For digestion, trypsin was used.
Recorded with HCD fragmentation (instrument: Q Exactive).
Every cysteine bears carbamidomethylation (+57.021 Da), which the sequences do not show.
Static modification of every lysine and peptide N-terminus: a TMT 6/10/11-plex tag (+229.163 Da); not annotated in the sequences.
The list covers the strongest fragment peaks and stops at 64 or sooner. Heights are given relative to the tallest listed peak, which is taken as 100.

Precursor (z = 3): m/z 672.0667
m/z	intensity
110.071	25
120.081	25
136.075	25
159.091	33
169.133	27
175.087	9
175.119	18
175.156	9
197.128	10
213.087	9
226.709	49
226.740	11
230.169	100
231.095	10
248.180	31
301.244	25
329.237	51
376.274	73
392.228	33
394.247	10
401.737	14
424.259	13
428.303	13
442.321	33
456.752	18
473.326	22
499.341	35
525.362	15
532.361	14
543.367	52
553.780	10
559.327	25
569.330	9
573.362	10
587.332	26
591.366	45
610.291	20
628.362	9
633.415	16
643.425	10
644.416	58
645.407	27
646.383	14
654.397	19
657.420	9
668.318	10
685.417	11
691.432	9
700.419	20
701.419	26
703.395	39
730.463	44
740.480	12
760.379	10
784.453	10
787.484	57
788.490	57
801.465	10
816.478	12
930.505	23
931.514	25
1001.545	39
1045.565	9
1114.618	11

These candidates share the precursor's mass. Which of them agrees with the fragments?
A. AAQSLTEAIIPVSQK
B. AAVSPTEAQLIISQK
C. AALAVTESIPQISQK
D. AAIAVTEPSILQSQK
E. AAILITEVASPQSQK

Candidate A.

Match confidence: 99%
Marked peaks:
376.27  y1
591.37  y3
787.48  y5
394.25  y5 2+
587.33  b4
700.42  b5
801.47  b6
930.51  b7
1001.55  b8
1114.62  b9
573.36  y3-H2O
569.33  b4-H2O
230.17  tag ion
788.49  y5 iso1
931.51  b7 iso1